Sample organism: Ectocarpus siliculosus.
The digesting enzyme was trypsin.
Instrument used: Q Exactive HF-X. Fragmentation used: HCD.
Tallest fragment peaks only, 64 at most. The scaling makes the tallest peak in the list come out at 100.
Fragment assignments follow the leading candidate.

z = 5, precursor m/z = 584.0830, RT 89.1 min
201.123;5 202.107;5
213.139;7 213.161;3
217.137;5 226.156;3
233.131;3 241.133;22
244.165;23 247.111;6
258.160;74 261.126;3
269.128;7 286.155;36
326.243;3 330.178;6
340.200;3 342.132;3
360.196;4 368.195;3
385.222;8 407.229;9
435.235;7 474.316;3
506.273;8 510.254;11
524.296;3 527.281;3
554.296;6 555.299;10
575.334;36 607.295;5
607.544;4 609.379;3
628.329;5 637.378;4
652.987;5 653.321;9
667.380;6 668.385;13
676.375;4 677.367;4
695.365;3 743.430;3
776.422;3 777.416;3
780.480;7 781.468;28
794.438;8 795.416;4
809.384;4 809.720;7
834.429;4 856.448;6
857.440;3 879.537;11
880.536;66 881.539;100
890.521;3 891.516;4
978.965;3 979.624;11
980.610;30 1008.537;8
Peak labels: none made
Ranked matches: no reliable match